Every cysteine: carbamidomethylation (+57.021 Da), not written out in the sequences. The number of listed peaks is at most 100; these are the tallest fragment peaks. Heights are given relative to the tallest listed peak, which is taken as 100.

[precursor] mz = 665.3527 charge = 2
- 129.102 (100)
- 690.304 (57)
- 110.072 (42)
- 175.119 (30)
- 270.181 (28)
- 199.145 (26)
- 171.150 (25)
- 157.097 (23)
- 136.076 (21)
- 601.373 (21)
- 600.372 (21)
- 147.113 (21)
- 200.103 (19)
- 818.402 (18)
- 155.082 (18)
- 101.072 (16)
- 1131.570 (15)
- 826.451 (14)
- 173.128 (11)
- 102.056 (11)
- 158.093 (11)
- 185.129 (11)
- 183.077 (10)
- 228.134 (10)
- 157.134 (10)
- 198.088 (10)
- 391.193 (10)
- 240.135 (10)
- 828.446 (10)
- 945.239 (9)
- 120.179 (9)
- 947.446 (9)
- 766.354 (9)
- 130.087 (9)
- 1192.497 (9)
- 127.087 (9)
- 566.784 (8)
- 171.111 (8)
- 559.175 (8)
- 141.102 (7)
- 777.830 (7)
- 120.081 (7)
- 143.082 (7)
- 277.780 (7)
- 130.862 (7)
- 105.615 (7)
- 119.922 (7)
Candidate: VVALEKPSDSER
Estimated probability: 99%
Modified residues: none; Formula: C56H96N16O21; Calculated monoisotopic mass: 1328.6936 Da; Precursor error: -2.1 ppm; Intensity explained: 31%; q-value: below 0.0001; From protein: ADP/GDP-polyphosphate phosphotransferase (ppk2, A0ABR4RAZ5); Position in protein: 190-201; Measured neutral mass: 1328.691 Da
Labelled peaks:
690.304	y6
175.119	y1
270.181	b3
199.145	b2
171.150	a2
818.402	y7
1131.570	y10
102.056	immonium E
158.093	y1-NH3
391.193	y3
947.446	y8

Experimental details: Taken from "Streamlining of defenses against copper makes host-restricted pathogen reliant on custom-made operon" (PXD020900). The sample was sourced from Bordetella bronchiseptica. Recorded for this sample: material: cells; medium: Stainer-Scholte medium. Digestion: trypsin. Data were collected on Q Exactive.